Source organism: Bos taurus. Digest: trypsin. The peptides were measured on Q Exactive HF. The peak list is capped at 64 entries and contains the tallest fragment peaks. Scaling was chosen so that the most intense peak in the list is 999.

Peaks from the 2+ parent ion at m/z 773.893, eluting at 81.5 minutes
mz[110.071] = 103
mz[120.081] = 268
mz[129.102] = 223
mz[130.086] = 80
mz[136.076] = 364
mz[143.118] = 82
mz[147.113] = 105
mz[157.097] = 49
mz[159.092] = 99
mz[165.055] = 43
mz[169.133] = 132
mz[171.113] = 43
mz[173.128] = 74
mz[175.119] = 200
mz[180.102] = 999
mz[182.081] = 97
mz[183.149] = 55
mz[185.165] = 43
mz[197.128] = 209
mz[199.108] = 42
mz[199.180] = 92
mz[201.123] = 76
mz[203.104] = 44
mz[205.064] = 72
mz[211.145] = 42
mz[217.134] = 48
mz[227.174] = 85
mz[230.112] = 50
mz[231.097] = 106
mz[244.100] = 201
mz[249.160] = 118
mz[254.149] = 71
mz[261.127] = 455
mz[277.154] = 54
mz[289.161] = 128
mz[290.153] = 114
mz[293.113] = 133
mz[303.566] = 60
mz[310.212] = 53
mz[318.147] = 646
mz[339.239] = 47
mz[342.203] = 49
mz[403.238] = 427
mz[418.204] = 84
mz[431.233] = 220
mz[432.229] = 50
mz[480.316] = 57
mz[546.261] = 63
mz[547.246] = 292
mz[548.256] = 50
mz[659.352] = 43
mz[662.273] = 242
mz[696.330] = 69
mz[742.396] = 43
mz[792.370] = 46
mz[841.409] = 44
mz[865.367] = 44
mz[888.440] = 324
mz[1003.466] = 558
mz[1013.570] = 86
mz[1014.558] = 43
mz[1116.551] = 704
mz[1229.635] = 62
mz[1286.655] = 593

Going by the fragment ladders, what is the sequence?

The precursor has m/z 773.893 and charge 2+, which gives a neutral mass of 1545.771 Da.

The y ions, taken from the C-terminus, build up from water plus a proton (19.018):
y1 175.119: +156.101 = R
y2 289.161: +114.042 = N
y3 418.204: +129.043 = E
y4 547.246: +129.042 = E
y5 662.273: +115.027 = D
y7 888.440: +226.167 = a mass that would fit L/I + L/I
y8 1003.466: +115.026 = D
y9 1116.551: +113.085 = L/I
y10 1229.635: +113.084 = L/I
y11 1286.655: +57.020 = G
MH+ minus the last y ion: 260.12 = possibly L/I + M(+15.99), or P + Y (order not shown)

Take a proton (1.007) as the start and read the b series from the N-terminus:
b2 261.127: +260.120 = possibly L/I + M(+15.99), or P + Y (order not shown)
b3 318.147: +57.020 = G
b4 431.233: +113.086 = L/I

From these steps alone: {260.120}GLLD{226.167}DEENR. Any L could be I.

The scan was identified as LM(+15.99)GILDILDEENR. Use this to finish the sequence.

- LM(+15.99): calculated 260.119, observed 260.120
- IL: calculated 226.168, observed 226.167
The whole peptide comes to 1545.771 Da, against 1545.771 measured.

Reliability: almost certain, 99%
Identified fragments: 143.12 int. GI-CO, 171.11 int. GI, 175.12 y1+, 197.13 b2-CH4SO+, 199.18 int. IL-CO, 205.06 int. M(+15.99)G, 227.17 int. IL, 254.15 b3-CH4SO+, 261.13 b2+, 289.16 y2+, 290.15 a3+, 318.15 b3+, 342.20 int. ILD, 403.24 a4+, 418.20 y3+, 431.23 b4+, 480.32 b5-CH4SO+, 547.25 y4+, 662.27 y5+, 888.44 y7+, 1003.47 y8+, 1116.55 y9+, 1229.64 y10+, 1286.66 y11+